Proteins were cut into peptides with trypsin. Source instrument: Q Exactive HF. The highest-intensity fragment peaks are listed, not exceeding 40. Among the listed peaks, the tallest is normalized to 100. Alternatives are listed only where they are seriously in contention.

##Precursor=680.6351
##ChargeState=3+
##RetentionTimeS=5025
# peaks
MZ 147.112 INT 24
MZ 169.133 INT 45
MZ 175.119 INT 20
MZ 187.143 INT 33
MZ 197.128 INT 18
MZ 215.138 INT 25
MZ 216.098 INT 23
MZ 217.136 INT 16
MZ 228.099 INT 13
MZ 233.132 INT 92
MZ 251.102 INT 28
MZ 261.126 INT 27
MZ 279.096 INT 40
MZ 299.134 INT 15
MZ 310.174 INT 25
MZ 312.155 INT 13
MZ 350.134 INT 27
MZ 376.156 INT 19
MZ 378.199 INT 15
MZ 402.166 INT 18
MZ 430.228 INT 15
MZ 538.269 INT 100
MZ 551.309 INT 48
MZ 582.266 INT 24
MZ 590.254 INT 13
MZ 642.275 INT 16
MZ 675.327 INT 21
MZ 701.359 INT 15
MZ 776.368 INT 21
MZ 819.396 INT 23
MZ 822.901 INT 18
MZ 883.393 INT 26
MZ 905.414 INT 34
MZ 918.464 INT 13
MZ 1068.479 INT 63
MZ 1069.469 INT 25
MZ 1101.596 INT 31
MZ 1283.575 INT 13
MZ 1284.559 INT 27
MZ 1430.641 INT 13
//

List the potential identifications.
M[Oxidation]LDYAFSQYETHPMYK
P(correct): 99%

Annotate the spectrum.
147.112 → y1
197.128 → b2-CH4SO
216.098 → SQ internal
233.132 → a2
251.102 → DY-CO internal
261.126 → b2
279.096 → DY internal
310.174 → y2
312.155 → b3-CH4SO
350.134 → DYA internal
376.156 → b3
538.269 → y4
590.254 → y9-NH3++
675.327 → y5
776.368 → y6
905.414 → y7
1068.479 → y8
1283.575 → y10
1430.641 → y11

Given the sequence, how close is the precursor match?
The calculated m/z comes out at 680.6341, for an error of +1.5 ppm.

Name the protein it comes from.
serine-type D-Ala-D-Ala carboxypeptidase (BATR1942_10020, A0ABM5LYH5), residues 272 to 287.

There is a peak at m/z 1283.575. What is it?
m/z 1283.575 is due to y10, that is, the last 10 residues (SQYETHPMYK), charge 1+.

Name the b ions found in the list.
b2 and b3.